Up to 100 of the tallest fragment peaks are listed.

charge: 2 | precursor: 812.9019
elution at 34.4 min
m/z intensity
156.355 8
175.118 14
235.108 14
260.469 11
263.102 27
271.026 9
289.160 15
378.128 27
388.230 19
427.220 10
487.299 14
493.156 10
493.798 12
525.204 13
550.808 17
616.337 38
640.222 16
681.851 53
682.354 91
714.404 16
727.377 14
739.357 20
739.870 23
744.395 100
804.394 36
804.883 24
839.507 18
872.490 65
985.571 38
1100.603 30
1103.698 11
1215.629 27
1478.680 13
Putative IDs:
1) FDFDDLKQEVVNR: secure
Elemental formula: C72H109N19O24
Explained intensity: 71%
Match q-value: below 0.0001
Order not shown by the fragments: none
Annotated peaks: y1 (175.118), y2 (289.160), y3 (388.230), y4 (487.299), y5 (616.337), y6 (744.395), y7 (872.490), y8 (985.571), y9 (1100.603), y9 2+ (550.808), y10 (1215.629), y11 2+ (681.851), y12 2+ (739.357), b2 (263.102), b4 (525.204), b5 (640.222), y6-NH3 (727.377), a2 (235.108), precursor-NH3 2+ (804.394), int(DFD) (378.128), int(DFDD) (493.156)

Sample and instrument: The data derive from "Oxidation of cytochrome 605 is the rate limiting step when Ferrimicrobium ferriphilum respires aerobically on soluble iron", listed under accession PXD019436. The sample was prepared from Ferrimicrobium acidiphilum DSM 19497. Recorded for this sample: strain: DSM 19497; material: cells. The protease here was trypsin. Instrument = Orbitrap Fusion; fragmentation = HCD.